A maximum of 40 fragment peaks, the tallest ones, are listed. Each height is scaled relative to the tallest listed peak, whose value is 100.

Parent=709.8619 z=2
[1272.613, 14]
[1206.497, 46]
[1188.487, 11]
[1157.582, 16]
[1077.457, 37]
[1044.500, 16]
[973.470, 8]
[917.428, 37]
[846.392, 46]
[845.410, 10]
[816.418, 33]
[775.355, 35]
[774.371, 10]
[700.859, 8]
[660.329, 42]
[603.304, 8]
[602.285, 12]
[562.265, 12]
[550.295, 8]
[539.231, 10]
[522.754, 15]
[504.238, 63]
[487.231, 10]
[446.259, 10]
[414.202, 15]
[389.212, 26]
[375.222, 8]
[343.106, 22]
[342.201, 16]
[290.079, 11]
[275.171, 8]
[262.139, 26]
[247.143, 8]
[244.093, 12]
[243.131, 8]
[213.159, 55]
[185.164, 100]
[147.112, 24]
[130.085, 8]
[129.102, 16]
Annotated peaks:
y1 +K 147.11
y2 +D 262.14
y3 +I 375.22
y4 +A 446.26
y12²⁺ 603.30
b5 602.29
b7 +AT 774.37
b8 +A 845.41
b9 +Q 973.47
b9²⁺ 487.23
b10 +A 1044.50
b10²⁺ 522.75
b11 +I 1157.58
b12 +D 1272.61
y1-H2O 129.10
y1-NH3 130.09
b8-H2O²⁺ 414.20
parent-H2O²⁺ 700.86
Peptide: [+57.0215]-RSVSDATAQAIDK (0.30); RSVSD[+57.0215]ATAQAIDK (0.15)
Localization is not certain.
Neutral mass: 1417.709 Da

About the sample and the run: Sample details: organism: Synechococcus; treatment: cyanophage infection. Protein digestion was performed with trypsin. Spectra were acquired by HCD fragmentation; the instrument was Q Exactive.